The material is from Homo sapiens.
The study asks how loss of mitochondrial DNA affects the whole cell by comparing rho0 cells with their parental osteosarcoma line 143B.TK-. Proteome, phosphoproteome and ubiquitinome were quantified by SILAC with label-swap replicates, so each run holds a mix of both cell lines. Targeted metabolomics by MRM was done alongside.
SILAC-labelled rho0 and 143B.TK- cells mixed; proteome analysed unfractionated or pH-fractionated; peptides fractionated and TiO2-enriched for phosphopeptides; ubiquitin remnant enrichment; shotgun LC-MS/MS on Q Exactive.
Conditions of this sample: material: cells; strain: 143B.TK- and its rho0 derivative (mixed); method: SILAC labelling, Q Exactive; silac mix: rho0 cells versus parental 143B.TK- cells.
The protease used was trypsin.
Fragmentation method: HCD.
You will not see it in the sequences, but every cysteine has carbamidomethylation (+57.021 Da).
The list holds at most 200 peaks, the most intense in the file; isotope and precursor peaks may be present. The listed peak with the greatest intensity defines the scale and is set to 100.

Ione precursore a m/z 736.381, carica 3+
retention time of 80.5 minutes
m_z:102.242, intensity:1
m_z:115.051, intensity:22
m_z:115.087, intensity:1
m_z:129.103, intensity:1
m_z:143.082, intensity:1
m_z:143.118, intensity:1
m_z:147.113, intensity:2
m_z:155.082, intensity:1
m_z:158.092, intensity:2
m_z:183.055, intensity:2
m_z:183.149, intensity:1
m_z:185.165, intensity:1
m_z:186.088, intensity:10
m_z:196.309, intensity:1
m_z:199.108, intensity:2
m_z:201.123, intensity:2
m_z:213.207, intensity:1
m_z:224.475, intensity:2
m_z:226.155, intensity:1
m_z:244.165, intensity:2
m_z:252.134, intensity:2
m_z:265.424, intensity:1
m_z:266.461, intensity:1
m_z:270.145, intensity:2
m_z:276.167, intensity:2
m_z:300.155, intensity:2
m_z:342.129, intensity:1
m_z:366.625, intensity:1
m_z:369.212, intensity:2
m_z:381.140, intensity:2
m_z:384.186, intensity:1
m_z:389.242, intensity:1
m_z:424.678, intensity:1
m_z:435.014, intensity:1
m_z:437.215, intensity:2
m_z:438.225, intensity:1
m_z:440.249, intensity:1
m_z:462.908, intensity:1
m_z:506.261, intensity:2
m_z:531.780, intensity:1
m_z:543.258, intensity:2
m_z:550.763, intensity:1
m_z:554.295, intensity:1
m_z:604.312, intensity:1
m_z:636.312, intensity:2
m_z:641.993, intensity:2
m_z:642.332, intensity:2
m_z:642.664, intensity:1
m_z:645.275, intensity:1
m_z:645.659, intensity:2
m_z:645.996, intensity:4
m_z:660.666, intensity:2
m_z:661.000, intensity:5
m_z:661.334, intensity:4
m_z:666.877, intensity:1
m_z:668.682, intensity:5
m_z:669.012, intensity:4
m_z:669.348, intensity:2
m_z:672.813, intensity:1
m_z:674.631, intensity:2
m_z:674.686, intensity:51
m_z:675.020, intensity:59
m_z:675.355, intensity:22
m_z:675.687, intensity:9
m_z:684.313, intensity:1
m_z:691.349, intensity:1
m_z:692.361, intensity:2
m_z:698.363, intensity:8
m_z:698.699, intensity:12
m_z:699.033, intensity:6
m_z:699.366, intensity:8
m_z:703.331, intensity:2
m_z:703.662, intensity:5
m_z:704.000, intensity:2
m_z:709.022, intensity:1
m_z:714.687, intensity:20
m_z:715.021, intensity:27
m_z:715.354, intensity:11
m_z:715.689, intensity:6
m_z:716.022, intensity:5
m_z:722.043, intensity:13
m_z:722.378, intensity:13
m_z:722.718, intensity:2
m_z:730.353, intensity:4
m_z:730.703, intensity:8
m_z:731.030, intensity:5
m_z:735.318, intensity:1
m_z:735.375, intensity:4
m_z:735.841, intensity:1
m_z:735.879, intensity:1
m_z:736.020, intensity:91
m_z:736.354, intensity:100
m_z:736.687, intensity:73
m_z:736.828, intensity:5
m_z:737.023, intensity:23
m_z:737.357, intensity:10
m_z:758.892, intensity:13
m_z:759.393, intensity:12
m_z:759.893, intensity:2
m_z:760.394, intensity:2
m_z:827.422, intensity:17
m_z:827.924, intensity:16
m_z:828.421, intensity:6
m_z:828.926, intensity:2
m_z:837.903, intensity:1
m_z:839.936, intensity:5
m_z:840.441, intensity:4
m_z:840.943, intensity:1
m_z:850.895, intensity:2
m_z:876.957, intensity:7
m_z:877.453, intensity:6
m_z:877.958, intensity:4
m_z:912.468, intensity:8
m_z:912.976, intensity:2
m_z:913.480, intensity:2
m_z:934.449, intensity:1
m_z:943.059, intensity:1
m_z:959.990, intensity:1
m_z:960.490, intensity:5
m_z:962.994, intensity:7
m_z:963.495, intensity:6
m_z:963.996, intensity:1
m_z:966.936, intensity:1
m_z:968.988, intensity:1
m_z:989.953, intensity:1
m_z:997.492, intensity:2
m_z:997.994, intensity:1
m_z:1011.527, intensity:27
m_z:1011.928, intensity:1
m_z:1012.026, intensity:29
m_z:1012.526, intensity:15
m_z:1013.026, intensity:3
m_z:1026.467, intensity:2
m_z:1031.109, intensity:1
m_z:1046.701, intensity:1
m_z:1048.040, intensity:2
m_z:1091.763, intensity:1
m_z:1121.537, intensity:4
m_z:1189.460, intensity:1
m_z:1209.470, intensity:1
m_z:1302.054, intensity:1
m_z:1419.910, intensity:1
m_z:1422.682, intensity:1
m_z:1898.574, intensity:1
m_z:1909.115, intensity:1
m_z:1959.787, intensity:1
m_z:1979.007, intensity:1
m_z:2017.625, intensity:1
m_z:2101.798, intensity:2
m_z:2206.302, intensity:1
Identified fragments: 147.113 -> y1; 244.165 -> y2; 758.892 -> y14^2+; 827.422 -> y15^2+; 876.957 -> y16^2+; 912.468 -> y17^2+; 962.994 -> y18^2+; 642.332 -> y18^3+; 1011.527 -> y19^2+; 674.686 -> y19^3+; 698.363 -> y20^3+; 115.051 -> b1; 186.088 -> b2; 384.186 -> b4; 554.295 -> b6; 691.349 -> b7; 129.103 -> y1-H2O; 226.155 -> y2-H2O; 300.155 -> y6-NH3^2+; 437.215 -> b5-H2O; 158.092 -> a2; 730.703 -> precursor-NH3^3+; 252.134 -> APT-H2O internal; 270.145 -> APT internal; 369.212 -> PTAV internal; 642.664 -> y18^3+ 13C; 675.020 -> y19^3+ 13C; 675.355 -> y19^3+ 13C2; 675.687 -> y19^3+ 13C3; 698.699 -> y20^3+ 13C; 699.033 -> y20^3+ 13C2; 699.366 -> y20^3+ 13C3; 759.393 -> y14^2+ 13C; 759.893 -> y14^2+ 13C2; 760.394 -> y14^2+ 13C3; 827.924 -> y15^2+ 13C; 828.421 -> y15^2+ 13C2; 828.926 -> y15^2+ 13C3; 877.453 -> y16^2+ 13C; 877.958 -> y16^2+ 13C2; 912.976 -> y17^2+ 13C; 913.480 -> y17^2+ 13C2; 963.495 -> y18^2+ 13C; 963.996 -> y18^2+ 13C2; 1012.026 -> y19^2+ 13C; 1012.526 -> y19^2+ 13C2; 1013.026 -> y19^2+ 13C3
Candidates, best first:
1) (carb)-AAPTAVHPVRDYAAQTSPSPK (high)
Mods: carbamylation on the N-terminus; Formula: C96H151N29O31; Calculated mass: 2206.1131 Da; Intensity explained: 43%; Protein: ATP synthase F(1) complex subunit beta, mitochondrial (ATP5F1B, P06576); Protein positions: 35-55; Species: Homo sapiens; Measured neutral mass: 2206.121 Da